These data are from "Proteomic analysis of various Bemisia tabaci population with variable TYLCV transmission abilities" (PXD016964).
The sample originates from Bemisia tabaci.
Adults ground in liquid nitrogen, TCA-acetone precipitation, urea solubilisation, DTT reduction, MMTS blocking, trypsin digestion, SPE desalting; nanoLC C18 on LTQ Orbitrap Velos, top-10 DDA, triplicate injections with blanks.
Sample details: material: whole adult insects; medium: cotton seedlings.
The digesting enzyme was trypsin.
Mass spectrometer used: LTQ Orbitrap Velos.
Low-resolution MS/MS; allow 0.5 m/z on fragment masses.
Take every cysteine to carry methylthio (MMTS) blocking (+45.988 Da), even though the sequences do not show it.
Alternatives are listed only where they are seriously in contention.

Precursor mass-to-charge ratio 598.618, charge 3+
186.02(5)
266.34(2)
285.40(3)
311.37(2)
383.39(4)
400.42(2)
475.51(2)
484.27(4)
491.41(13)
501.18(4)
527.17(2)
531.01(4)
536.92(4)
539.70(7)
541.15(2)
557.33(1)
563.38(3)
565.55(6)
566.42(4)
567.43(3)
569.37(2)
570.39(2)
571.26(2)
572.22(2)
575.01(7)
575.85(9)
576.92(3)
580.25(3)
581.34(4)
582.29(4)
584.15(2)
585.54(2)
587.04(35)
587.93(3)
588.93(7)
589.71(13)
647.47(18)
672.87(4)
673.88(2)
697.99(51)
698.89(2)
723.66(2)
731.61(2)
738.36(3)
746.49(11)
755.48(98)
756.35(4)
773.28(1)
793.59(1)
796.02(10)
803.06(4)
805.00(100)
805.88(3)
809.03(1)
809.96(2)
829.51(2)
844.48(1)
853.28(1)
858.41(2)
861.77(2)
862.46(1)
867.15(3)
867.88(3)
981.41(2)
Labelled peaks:
y14²⁺	805.00
y13²⁺	755.48
y12²⁺	697.99
y11²⁺	647.47
y13-H2O²⁺	746.49
y14-H2O²⁺	796.02
b2	186.02
b5-NH3	484.27
Suggested sequence: ANVDTYEM(ox)HELGSLAK [0.99]
Chemical formula: C76H120N20O28S
Cleavages seen: 4 of 15
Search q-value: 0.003